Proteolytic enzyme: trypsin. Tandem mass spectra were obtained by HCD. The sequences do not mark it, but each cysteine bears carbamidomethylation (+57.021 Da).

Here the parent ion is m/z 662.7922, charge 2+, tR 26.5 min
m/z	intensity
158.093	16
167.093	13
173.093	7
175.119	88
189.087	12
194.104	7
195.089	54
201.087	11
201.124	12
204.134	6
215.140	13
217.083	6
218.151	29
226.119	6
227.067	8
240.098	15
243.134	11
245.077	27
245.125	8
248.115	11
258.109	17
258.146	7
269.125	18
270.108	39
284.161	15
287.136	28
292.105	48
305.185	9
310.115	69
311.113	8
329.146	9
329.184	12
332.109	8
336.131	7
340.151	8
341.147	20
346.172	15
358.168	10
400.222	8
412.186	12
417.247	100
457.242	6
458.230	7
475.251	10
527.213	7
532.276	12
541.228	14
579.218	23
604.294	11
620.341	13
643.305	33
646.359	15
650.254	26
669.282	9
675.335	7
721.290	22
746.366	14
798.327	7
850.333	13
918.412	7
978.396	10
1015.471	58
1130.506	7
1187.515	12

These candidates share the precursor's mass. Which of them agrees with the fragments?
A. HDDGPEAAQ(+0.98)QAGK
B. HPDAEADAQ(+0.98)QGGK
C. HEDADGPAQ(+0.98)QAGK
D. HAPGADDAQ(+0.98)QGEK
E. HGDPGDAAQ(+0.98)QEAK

Answer: E

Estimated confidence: 0.99
Assigned peaks: y2 at 218.151 | y4 at 475.251 | y5 at 604.294 | y6 at 675.335 | y7 at 746.366 | y9 at 918.412 | y10 at 1015.471 | y11 at 1130.506 | y12 at 1187.515 | b2 at 195.089 | b3 at 310.115 | b6 at 579.218 | b7 at 650.254 | b8 at 721.290 | b9 at 850.333 | b10 at 978.396 | y2-NH3 at 201.124 | y3-H2O at 329.184 | y4-H2O at 457.242 | y4-NH3 at 458.230 | b3-H2O at 292.105 | a2 at 167.093 | internal AQ(+0.98)-CO at 173.093 | internal AQ(+0.98) at 201.087 | internal Q(+0.98)Q at 258.109 | internal GDP at 270.108 | internal AQ(+0.98)Q at 329.146 | internal PGDA at 341.147 | internal PGDAA at 412.186 | internal PGDAAQ(+0.98) at 541.228